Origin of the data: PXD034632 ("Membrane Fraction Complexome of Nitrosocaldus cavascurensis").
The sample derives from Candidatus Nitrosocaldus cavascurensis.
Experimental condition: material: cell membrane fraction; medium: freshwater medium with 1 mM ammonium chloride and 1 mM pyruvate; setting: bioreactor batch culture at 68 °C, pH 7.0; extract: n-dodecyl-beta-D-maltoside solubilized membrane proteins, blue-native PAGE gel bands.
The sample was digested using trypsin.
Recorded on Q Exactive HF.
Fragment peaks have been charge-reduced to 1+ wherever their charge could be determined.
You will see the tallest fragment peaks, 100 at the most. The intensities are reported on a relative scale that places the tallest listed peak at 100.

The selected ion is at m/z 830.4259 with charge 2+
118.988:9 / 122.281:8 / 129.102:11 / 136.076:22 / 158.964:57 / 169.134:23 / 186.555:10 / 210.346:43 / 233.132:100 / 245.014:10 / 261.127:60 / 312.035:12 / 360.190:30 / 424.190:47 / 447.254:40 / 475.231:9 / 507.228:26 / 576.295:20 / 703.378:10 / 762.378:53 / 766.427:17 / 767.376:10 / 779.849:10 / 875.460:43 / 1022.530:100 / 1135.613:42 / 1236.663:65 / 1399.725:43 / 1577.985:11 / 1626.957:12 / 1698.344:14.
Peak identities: 447.254 y4; 576.295 y5; 762.378 y6; 875.460 y7; 1022.530 y8; 1135.613 y9; 1236.663 y10; 1399.725 y11; 261.127 b2; 424.190 b3; 129.102 y1-H2O; 360.190 b3-CH4SO; 507.228 b4-H2O; 767.376 b6-H2O; 233.132 a2; 136.076 immonium Y
Possible peptides:
1) M[Oxidation]LYTIFIWEGKDK (0.99)
Formula: C79H118N16O21S; Theoretical neutral mass: 1658.8378 Da; Precursor error: -0.3 ppm; Share of listed intensity explained: 74%; Bonds covered: 8 of 12; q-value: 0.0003; Source protein: A-type ATP synthase subunit I (NCAV_0070, A0A2K5ANQ4); Taxon: Candidatus Nitrosocaldus; Order not fixed by the main ion series: M1-L2, G10-K13